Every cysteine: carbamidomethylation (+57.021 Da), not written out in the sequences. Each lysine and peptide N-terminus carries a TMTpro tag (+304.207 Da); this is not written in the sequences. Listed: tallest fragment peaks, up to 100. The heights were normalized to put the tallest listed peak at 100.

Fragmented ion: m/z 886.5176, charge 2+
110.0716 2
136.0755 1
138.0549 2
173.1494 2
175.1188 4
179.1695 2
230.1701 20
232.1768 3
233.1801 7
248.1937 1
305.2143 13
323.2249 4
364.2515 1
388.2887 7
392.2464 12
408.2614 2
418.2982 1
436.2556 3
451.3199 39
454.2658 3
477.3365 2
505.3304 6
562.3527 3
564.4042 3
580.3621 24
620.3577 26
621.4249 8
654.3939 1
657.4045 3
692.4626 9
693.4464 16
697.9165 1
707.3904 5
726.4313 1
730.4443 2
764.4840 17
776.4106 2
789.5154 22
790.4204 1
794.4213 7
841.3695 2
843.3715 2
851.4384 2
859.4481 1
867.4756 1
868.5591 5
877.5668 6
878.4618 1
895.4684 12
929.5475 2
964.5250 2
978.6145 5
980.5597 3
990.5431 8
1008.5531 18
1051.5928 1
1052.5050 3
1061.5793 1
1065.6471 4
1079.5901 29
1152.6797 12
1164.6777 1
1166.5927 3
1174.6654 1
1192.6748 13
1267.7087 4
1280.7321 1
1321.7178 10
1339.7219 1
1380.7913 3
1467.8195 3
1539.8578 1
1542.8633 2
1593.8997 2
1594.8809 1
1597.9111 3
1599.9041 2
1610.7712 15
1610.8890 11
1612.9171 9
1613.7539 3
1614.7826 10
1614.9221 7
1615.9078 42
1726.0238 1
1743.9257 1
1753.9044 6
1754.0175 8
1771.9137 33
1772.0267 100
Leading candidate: SLDSSTLAIEK
Posterior probability: 99%
Modifications: only the fixed ones
Formula: C65[13C]14H136N14[15N]4O26
Mass error: -1.0 ppm
Share of listed intensity explained: 58%
Taxon: Python bivittatus
Residues whose order the peaks leave open: none
Identified fragments: 451.3199 -> y1 | 580.3621 -> y2 | 693.4464 -> y3 | 764.4840 -> y4 | 877.5668 -> y5 | 978.6145 -> y6 | 1065.6471 -> y7 | 1152.6797 -> y8 | 1267.7087 -> y9 | 1380.7913 -> y10 | 392.2464 -> b1 | 505.3304 -> b2 | 620.3577 -> b3 | 707.3904 -> b4 | 794.4213 -> b5 | 895.4684 -> b6 | 1008.5531 -> b7 | 1079.5901 -> b8 | 1192.6748 -> b9 | 1321.7178 -> b10 | 562.3527 -> y2-H2O | 776.4106 -> b5-H2O | 990.5431 -> b7-H2O | 1061.5793 -> b8-H2O | 1174.6654 -> b9-H2O | 364.2515 -> a1 | 477.3365 -> a2 | 867.4756 -> a6 | 980.5597 -> a7 | 1051.5928 -> a8 | 1164.6777 -> a9 | 1772.0267 -> parent | 305.2143 -> tag ion

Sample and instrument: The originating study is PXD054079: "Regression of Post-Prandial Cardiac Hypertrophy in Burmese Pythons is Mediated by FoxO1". Species: Python bivittatus. Recorded for this sample: material: heart ventricle tissue; mixed: pooled feeding timepoints (TMT multiplex). Proteolysis: trypsin. The spectra were recorded on Q Exactive HF-X. The peak lists were processed by MaxQuant, which moves fragments of known charge to their 1+ m/z.